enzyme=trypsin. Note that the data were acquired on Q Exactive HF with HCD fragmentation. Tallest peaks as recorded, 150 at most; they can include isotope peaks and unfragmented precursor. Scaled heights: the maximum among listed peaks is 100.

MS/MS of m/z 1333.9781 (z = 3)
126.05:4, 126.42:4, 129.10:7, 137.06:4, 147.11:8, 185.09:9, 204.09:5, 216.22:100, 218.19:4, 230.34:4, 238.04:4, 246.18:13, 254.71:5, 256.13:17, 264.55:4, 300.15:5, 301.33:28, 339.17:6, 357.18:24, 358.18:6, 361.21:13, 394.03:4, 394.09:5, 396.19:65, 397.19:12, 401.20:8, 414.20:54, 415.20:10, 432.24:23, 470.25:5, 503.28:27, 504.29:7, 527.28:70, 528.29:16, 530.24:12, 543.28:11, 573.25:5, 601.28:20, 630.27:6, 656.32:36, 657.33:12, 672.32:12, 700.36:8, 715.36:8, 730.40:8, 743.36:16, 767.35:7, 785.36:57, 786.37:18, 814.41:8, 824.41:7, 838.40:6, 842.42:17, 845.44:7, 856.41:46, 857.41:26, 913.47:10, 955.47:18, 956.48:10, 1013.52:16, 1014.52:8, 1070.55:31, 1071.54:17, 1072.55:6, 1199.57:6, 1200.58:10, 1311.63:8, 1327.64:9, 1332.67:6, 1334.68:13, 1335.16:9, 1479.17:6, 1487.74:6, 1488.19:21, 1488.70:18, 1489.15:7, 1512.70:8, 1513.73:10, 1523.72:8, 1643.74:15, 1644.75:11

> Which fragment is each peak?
[(147.11, "y1 +K"), (246.18, "y2 +V"), (361.21, "y3 +D"), (432.24, "y4 +A"), (503.28, "y5 +A"), (730.40, "y7 +QV"), (845.44, "y8 +D"), (1013.52, "y10 +PA"), (1070.55, "y11 +G"), (1327.64, "y13 +QE"), (1643.74, "y16 +MGQ"), (185.09, "b2 +(ac)-AA"), (256.13, "b3 +A"), (357.18, "b4 +T"), (414.20, "b5 +G"), (527.28, "b6 +L"), (656.32, "b7 +E"), (785.36, "b8 +E"), (856.41, "b9 +A"), (955.47, "b10 +V"), (1311.63, "b14"), (129.10, "y1-H2O"), (1479.17, "y29-NH3^2"), (339.17, "b4-H2O"), (396.19, "b5-H2O"), (767.35, "b8-H2O"), (838.40, "b9-H2O"), (300.15, "internal-GLE"), (401.20, "internal-TGLE"), (470.25, "internal-PMGAL"), (573.25, "internal-PMGALC"), (358.18, "b4 isotope"), (397.19, "b5-H2O isotope"), (415.20, "b5 isotope"), (504.29, "y5 isotope"), (528.29, "b6 isotope"), (657.33, "b7 isotope"), (786.37, "b8 isotope"), (857.41, "b9 isotope"), (1014.52, "y10 isotope"), (1071.54, "y11 isotope"), (1072.55, "y11 2nd isotope"), (1644.75, "y16 isotope")]

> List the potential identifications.
(ac)-AAATGLEEAVAPMGALCGLVQDFVMGQQEGPADQVAADVK
Est. probability: 99%
Close rivals: none found

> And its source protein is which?
MMS19 nucleotide excision repair protein homolog (Mms19, Q9D071), residues 2 to 41.